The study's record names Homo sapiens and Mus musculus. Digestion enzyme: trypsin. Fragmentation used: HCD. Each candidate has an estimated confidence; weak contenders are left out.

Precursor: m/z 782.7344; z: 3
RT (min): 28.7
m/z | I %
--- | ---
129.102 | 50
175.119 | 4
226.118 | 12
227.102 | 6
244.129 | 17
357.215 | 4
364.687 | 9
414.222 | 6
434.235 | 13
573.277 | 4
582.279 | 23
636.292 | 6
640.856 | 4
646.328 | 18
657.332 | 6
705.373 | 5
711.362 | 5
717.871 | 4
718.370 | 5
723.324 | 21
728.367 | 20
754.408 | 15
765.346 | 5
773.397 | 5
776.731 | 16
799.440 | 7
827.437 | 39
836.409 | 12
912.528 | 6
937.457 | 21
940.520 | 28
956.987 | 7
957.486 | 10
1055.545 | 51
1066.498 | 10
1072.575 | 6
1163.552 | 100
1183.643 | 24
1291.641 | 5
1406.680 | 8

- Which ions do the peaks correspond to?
  175.119: y_1, 434.235: y_4, 636.292: y_6, 723.324: y_7, 836.409: y_8, 937.457: y_9, 1066.498: y_10, 1163.552: y_11, 582.279: y_11(2+), 1291.641: y_12, 646.328: y_12(2+), 1406.680: y_13, 657.332: b_6, 728.367: b_7, 364.687: b_7(2+), 827.437: b_8, 414.222: b_8(2+), 940.520: b_9, 1055.545: b_10, 1183.643: b_11, 640.856: b_12(2+), 705.373: b_13(2+), 956.987: b_18(2+), 573.277: y_11-18(2+), 799.440: a_8, 912.528: a_9, 776.731: prec-18(3+), 227.102: internal PE, 244.129: internal DK, 357.215: internal LDK, 957.486: b_18(2+) M+1

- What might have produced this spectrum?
  AREATQAVLDKPETLSSDASTR
Posterior probability: 99%

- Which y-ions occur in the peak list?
  y1, y4, y6, y7, y8, y9, y10, y11, y12 and y13.

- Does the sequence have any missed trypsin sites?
  Uncut after R2; total 1.